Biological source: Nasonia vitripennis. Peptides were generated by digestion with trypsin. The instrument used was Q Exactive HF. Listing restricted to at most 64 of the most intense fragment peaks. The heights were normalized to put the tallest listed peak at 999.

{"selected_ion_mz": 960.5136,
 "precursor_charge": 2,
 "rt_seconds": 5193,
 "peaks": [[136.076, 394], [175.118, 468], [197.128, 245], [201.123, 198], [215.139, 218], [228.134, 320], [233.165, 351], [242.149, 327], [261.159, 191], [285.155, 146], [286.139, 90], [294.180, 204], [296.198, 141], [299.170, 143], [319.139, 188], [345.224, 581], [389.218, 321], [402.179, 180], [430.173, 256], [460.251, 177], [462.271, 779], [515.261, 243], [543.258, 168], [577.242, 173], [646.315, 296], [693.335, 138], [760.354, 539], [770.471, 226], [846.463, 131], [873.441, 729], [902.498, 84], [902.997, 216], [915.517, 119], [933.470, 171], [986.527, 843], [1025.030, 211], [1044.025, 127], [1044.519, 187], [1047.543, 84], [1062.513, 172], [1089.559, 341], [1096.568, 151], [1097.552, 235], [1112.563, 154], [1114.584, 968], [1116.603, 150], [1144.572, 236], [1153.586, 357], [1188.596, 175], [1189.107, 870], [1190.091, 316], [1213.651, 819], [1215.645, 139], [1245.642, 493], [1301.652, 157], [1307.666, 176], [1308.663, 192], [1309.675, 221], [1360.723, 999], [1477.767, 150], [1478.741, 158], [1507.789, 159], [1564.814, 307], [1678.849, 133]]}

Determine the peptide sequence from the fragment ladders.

The neutral mass of the precursor (m/z 960.5136, 2+) is 1919.013 Da.

y series, read from the C-terminus, starting from water plus a proton (19.018):
y1 175.118: +156.100 = R
y3 345.224: +170.106 = a gap that may be A + V, or G + L/I (this step gives no order)
y4 460.251: +115.027 = D
y? 646.315: +186.064 = a gap that may be W, or A + D, or E + G (this step gives no order)
y? 760.354: +114.039 = N
y? 873.441: +113.087 = L/I
y? 986.527: +113.086 = L/I
y? 1114.584: +128.057 = Q
y? 1213.651: +99.067 = V
y? 1360.723: +147.072 = F
y? 1507.789: +147.066 = F
y? 1564.814: +57.025 = G
y? 1678.849: +114.035 = N
The gap from the last y ion to the whole peptide (MH+) is 241.17, which corresponds to a gap that may be K + L/I (this step gives no order)

Combined: [241.17 Da]NGFFVQLLN[186.064 Da]D[170.106 Da]R. These steps give only the mass of each gap. Leu and Ile weigh the same, so both are written L.

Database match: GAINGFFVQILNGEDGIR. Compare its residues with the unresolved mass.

GAI accounts for the 241.17 gap (calc. 241.143).
GE accounts for the 186.064 gap (calc. 186.064).
GI accounts for the 170.106 gap (calc. 170.106).
Its calculated mass is 1918.990 Da, and the precursor gives 1919.013.

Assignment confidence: 0.90
What each peak is:
mz,ion
1360.72,y12
1114.58,y10
986.53,y9
1213.65,y11
873.44,y8
345.22,y3
760.35,y7
175.12,y1
242.15,b3
228.13,internal-IN
1564.81,y14
646.32,y6
1097.55,y10-17
319.14,internal-NGF
460.25,y4
543.26,b6-17
1507.79,y13
1096.57,y10-18
285.16,internal-ING
299.17,internal-AIN
1678.85,y15
286.14,internal-DGI